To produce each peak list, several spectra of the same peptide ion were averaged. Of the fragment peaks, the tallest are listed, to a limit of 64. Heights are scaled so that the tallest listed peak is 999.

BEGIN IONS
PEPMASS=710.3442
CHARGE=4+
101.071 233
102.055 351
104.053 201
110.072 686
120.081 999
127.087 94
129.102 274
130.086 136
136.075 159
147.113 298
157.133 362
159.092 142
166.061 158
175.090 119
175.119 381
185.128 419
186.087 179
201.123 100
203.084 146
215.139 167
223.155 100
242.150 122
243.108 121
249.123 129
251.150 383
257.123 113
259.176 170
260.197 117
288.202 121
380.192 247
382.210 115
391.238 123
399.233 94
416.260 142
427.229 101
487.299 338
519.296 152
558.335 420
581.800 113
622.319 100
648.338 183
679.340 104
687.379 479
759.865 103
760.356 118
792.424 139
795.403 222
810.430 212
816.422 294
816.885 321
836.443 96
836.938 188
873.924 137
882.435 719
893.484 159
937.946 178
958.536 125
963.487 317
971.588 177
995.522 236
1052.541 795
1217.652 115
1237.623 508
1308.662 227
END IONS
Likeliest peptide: IHELEGLMMQHAQN[Deamidated]LEFEEAAQIR
Assignment confidence: confident
Molecular formula: C122H192N34O40S2
Theoretical neutral mass: 2837.3476 Da
Matched intensity: 43%
Cleavages seen: 15 of 23
From protein: UvrABC system protein B (uvrB, P0A8F8)
Interpreted peaks: Q immonium at 101.071, E immonium at 102.055, M immonium at 104.053, H immonium at 110.072, F immonium at 120.081, y1 at 175.119, a2 at 223.155, b2 at 251.150, y2 at 288.202, b3 at 380.192, y3-NH3 at 399.233, y3 at 416.260, y4 at 487.299, y5 at 558.335, b5 at 622.319, b6 at 679.340, y6 at 687.379, b13(2+) at 759.865, b13(2+) iso1 at 760.356, b7 at 792.424, y7 at 816.422, b15(2+) at 873.924, y8 at 963.487

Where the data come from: The sample is from Escherichia coli. Ion dissociation was performed by HCD.